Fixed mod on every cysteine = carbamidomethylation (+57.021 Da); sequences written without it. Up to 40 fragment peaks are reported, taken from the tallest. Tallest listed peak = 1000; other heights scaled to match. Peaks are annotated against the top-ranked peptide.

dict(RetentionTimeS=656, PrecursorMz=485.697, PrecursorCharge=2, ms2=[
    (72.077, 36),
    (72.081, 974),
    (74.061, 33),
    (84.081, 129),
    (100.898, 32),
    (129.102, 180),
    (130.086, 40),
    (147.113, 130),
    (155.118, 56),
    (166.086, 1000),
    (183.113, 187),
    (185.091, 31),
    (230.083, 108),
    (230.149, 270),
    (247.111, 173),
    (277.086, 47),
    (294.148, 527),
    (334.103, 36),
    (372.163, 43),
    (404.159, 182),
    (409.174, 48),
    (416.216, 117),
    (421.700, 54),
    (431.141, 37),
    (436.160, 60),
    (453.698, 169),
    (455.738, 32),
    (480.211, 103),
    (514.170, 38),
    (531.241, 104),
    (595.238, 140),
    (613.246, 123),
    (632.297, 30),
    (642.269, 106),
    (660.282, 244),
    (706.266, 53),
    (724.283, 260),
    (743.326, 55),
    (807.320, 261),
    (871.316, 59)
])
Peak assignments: Imm-V (72.081); Imm-K-NH3 (84.081); y1-H2O (129.102); y1-NH3 (130.086); y1 (147.113); b2-CH4SO (183.113); y2-CH4SO (230.149); b2 (247.111); M(ox)E internal (277.086); y2 (294.148); ADM(ox) internal (334.103); y7-CH4SO 2+ (404.159); y3 (409.174); y4-CH4SO (416.216); EDAD internal (431.141); y7 2+ (436.160); p-CH4SO 2+ (453.698); y4 (480.211); y5-CH4SO (531.241); y5 (595.238); b6-CH4SO (613.246); y6-CH4SO (660.282); y6-H2O (706.266); y6 (724.283); y7-CH4SO (807.320); y7 (871.316)
Match: VM(ox)EDADM(ox)K 0.99
Modifications: oxidation on M2 and oxidation on M7 | Molecular formula: C37H63N9O17S2 | Theoretical neutral mass: 969.3783 Da | Explained intensity: 74% | Backbone bonds with an ion: 7 of 7

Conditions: In terms of species, the sample is from Mytilus edulis. Sample details: material: digestive gland mitochondria; extract: phosphoprotein enrichment; treatment: normoxic control. Peptides were generated by digestion with trypsin. The instrument was Q Exactive.